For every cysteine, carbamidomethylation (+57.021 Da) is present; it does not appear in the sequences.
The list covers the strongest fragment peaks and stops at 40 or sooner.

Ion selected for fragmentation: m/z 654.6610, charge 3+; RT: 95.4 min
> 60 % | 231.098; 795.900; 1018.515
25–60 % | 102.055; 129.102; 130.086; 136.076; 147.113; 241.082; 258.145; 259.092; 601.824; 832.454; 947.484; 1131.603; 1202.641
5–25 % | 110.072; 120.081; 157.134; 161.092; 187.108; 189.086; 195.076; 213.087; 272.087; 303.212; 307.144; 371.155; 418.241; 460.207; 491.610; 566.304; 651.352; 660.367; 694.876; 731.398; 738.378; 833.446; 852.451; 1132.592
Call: EELN(+0.98)SSVAIADTALEDRK
Confidence in the match: 99%
Competing matches: none close
PTMs: deamidation on N4 | Formula: C81H136N22O34 | Precursor mass error: +1.1 ppm | Intensity explained: 75% | Backbone bonds with an ion: 15 of 17 | Protein's organism: Homo sapiens | Precursor neutral mass: 1960.961 Da | Stretches of unproven order: L14-E15
Fragment annotation:
102.055 → a(1)
129.102 → y(1)-H2O
130.086 → y(1)-NH3
147.113 → y(1)
187.108 → internal SV
231.098 → a(2)
241.082 → b(2)-H2O
258.145 → internal SVA
259.092 → b(2)
303.212 → y(2)
418.241 → y(3)
566.304 → y(10)++
601.824 → y(11)++
651.352 → y(12)++
660.367 → y(5)
694.876 → y(13)++
731.398 → y(6)
738.378 → y(14)++
795.900 → y(15)++
832.454 → y(7)
852.451 → y(16)++
947.484 → y(8)
1018.515 → y(9)
1131.603 → y(10)
1202.641 → y(11)

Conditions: Origin (species): Homo sapiens. Cleavage enzyme: trypsin. The data were collected using HCD fragmentation.